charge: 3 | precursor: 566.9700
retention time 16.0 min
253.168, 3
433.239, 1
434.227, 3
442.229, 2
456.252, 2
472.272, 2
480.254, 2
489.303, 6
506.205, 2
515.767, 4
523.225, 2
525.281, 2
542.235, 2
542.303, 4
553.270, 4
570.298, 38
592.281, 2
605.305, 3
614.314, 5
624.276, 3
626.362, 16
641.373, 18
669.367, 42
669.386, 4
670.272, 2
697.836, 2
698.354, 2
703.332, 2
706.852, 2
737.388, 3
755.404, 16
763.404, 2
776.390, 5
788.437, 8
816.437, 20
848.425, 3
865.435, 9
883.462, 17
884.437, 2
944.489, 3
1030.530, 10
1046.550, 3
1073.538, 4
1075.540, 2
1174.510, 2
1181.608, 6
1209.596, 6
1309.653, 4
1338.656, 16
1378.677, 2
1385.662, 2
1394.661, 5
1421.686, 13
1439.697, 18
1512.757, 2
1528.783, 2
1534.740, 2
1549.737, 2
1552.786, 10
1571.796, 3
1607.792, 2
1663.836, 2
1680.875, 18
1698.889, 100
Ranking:
1) (+57.02)-LRENVFQEHQTLK (prob. 0.70)
2) LRE(+57.02)NVFQEHQTLK (prob. 0.15)
Same sequence; the site is what is uncertain.
Protein's organism: Mus musculus
Marked peaks (best match):
253.168, 3 ?
433.239, 1 ?
434.227, 3 ?
442.229, 2 y7++
456.252, 2 b3+
472.272, 2 y4-NH3+
480.254, 2 internal HQTL
489.303, 6 y4+
506.205, 2 ?
515.767, 4 y8++
523.225, 2 internal QEHQ
525.281, 2 ?
542.235, 2 internal FQEH
542.303, 4 a4+
553.270, 4 b4-NH3+
570.298, 38 b4+
592.281, 2 ?
605.305, 3 ?
614.314, 5 ?
624.276, 3 ?
626.362, 16 y5+
641.373, 18 a5+
669.367, 42 b5+
669.386, 4 ?
670.272, 2 ?
697.836, 2 ?
698.354, 2 ?
703.332, 2 ?
706.852, 2 ?
737.388, 3 y6-H2O+
755.404, 16 y6+
763.404, 2 ?
776.390, 5 ?
788.437, 8 a6+
816.437, 20 b6+
848.425, 3 ?
865.435, 9 ?
883.462, 17 y7+
884.437, 2 ?
944.489, 3 b7+
1030.530, 10 y8+
1046.550, 3 ?
1073.538, 4 b8+
1075.540, 2 ?
1174.510, 2 ?
1181.608, 6 ?
1209.596, 6 ?
1309.653, 4 ?
1338.656, 16 b10+
1378.677, 2 ?
1385.662, 2 ?
1394.661, 5 ?
1421.686, 13 b11-H2O+
1439.697, 18 b11+
1512.757, 2 ?
1528.783, 2 y12+
1534.740, 2 ?
1549.737, 2 ?
1552.786, 10 b12+
1571.796, 3 ?
1607.792, 2 ?
1663.836, 2 ?
1680.875, 18 ?
1698.889, 100 prec+

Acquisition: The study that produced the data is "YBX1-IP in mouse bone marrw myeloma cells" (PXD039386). The biological source of the sample is Mus musculus. Cell lysis, YBX1 immunoprecipitation, SDS-PAGE, in-gel reduction (DTT), alkylation (iodoacetamide) and trypsin digestion, peptide extraction with acetonitrile/formic acid; LC-MS/MS on Q Exactive HF. Experimental condition: material: bone marrow myeloma cells; treatment: immunoprecipitation with anti-YBX1 antibody; extract: YBX1 immunoprecipitate, in-gel trypsin digest. Proteins were subjected to digestion with trypsin. Instrument = Q Exactive HF; fragmentation = CID.